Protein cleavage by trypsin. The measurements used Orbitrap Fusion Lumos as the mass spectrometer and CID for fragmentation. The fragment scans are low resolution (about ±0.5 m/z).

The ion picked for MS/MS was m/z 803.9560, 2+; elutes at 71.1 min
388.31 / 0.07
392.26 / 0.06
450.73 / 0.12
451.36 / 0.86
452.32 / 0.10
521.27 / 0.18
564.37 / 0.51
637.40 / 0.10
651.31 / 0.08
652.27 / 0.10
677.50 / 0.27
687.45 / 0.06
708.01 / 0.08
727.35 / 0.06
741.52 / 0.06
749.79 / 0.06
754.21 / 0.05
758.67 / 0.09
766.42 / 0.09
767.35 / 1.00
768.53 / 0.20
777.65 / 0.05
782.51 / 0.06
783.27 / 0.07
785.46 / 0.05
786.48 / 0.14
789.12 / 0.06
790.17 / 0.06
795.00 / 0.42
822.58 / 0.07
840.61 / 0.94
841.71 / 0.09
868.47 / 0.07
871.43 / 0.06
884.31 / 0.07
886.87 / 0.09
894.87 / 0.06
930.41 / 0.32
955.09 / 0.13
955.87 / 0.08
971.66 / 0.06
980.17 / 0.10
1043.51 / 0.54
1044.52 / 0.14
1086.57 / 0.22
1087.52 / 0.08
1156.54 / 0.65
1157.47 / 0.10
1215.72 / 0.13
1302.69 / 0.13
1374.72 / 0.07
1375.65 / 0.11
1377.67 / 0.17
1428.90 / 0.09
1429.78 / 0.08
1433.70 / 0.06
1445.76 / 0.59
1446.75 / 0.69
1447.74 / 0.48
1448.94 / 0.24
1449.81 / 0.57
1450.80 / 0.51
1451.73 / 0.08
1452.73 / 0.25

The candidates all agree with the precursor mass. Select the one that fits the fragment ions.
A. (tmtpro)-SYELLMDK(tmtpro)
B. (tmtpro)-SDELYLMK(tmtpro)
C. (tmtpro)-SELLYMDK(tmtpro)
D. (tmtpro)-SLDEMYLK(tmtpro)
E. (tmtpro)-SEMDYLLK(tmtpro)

(E)
Matched b and y ion counts: 4 for A, 6 for B, 6 for C, 8 for D and 14 for E.

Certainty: 99%
Peak assignments: [(451.36, "y(1) +K(tmtpro)"), (564.37, "y(2) +L"), (677.50, "y(3) +L"), (840.61, "y(4) +Y"), (1086.57, "y(6) +MD"), (1215.72, "y(7) +E"), (392.26, "b(1) +(tmtpro)-S"), (521.27, "b(2) +E"), (652.27, "b(3) +M"), (767.35, "b(4) +D"), (930.41, "b(5) +Y"), (1043.51, "b(6) +L"), (1156.54, "b(7) +L"), (822.58, "y(4)-H2O"), (795.00, "prec-H2O++"), (452.32, "y(1) isotope"), (768.53, "b(4) isotope"), (841.71, "y(4) isotope"), (1044.52, "b(6) isotope"), (1087.52, "y(6) isotope"), (1157.47, "b(7) isotope")]